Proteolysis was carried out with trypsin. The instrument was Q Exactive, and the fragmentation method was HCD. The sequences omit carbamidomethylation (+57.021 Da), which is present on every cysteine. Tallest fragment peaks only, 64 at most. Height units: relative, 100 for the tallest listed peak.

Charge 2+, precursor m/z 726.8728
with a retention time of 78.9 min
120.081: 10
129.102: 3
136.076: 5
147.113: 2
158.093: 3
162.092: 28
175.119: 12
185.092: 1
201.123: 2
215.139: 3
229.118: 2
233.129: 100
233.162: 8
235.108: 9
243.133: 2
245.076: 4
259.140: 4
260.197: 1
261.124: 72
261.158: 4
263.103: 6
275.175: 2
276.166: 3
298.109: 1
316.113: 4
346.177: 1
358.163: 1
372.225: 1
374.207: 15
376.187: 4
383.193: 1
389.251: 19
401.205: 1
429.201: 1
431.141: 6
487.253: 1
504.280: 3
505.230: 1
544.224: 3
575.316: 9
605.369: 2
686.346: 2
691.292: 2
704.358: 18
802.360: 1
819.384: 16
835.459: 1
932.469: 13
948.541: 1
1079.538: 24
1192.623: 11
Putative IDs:
* [Delta:H(2)C(2)]-AYIFIDEADITR (good, 90%)
PTMs: an acetaldehyde adduct on the N-terminus
Monoisotopic mass: 1451.7296 Da
Intensity explained: 83%
Bond coverage: 10 of 11
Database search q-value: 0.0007
Neutral mass: 1451.731 Da
Stretches of unproven order: A1-Y2
Annotation: 120.081 is imm. F | 136.076 is imm. Y | 158.093 is y1-NH3 | 175.119 is y1 | 201.123 is ID-CO internal | 215.139 is IT internal | 229.118 is ID internal | 233.129 is a2 | 245.076 is DE internal | 259.140 is y2-NH3 | 261.124 is b2 | 261.158 is IF internal | 276.166 is y2 | 316.113 is DEA internal | 358.163 is IDE internal | 372.225 is y3-NH3 | 374.207 is b3 | 376.187 is FID internal | 389.251 is y3 | 401.205 is ADIT internal | 429.201 is IDEA internal | 431.141 is DEAD internal | 487.253 is y4-NH3 | 504.280 is y4 | 505.230 is FIDE internal | 575.316 is y5 | 686.346 is y6-H2O | 704.358 is y6 | 802.360 is y7-NH3 | 819.384 is y7 | 932.469 is y8 | 1079.538 is y9 | 1192.623 is y10